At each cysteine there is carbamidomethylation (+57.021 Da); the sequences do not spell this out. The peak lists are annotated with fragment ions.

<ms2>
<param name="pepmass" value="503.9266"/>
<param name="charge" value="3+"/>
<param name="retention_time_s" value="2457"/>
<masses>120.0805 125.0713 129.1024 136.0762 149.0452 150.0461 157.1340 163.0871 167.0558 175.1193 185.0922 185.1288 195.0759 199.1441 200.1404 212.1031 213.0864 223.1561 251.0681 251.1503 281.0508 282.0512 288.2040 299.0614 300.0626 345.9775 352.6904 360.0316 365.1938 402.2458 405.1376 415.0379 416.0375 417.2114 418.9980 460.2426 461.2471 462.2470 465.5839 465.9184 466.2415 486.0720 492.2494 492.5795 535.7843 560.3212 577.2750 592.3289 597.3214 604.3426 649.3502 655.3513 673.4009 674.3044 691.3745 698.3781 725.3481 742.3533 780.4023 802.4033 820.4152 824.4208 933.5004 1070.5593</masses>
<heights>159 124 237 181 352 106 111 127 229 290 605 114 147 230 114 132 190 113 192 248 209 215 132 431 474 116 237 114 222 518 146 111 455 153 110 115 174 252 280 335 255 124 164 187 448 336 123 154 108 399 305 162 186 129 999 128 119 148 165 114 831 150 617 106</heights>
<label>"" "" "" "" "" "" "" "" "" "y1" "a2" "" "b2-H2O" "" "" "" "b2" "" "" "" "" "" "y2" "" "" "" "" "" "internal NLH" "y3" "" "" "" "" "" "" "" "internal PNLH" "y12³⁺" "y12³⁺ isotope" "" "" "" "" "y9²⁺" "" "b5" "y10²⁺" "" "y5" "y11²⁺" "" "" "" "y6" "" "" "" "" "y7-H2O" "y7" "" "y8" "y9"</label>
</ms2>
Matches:
  DPNLHLESTTNLR - very strong, 99%
Modifications: none
Elemental formula: C63H104N20O23
Mass error: -0.2 ppm
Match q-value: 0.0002
Precursor neutral mass: 1508.758 Da
Order not fixed by the main ion series: none

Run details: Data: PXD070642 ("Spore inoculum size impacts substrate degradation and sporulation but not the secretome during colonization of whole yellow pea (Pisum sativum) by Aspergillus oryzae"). The study covers Lathyrus oleraceus and Aspergillus oryzae RIB40. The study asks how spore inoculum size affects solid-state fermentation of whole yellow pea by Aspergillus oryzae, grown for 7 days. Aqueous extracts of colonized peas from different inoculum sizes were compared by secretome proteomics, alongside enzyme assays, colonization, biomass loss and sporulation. Sample conditions: material: aqueous extract of colonized pea; time: 7 days; medium: whole yellow pea (solid-state fermentation). Digestion was done with trypsin. Spectra were acquired on Orbitrap Exploris 480.